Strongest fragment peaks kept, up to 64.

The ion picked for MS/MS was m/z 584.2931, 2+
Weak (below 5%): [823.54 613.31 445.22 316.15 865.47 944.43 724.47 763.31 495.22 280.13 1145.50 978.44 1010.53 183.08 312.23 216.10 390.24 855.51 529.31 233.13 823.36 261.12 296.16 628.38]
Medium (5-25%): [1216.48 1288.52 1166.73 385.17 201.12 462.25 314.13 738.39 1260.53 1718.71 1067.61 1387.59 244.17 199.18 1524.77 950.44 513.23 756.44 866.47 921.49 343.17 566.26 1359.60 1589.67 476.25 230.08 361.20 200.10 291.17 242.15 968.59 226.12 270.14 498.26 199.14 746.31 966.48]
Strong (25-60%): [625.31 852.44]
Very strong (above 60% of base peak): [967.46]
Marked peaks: 201.12 is b2, 230.08 is N[+0.9840]N internal, 316.15 is b3, 361.20 is y2, 445.22 is y3-NH3, 462.25 is y3, 625.31 is y4, 738.39 is y5, 852.44 is y6, 950.44 is y7-NH3, 967.46 is y7
Plausible peptides: {"SIN[+0.9840]NLYTWR": 0.99}
Modified residues: deamidation on N3 | Formula: C53H78N14O16 | Theoretical neutral mass: 1166.5720 Da | Precursor error: -0.3 ppm | Intensity explained: 41% | Protein: Nucleoporin NUP159 (NUP159, P40477) | Organism: Saccharomyces cerevisiae | Neutral mass: 1166.572 Da

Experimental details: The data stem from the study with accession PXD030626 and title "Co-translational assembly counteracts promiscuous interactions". The origin of the sample is Saccharomyces cerevisiae. Recorded for this sample: material: affinity pull-down eluate. Digestion was done with trypsin. Spectrometer: Orbitrap Fusion Lumos. Fragment m/z values are singly charged equivalents where a charge could be assigned, and as recorded otherwise.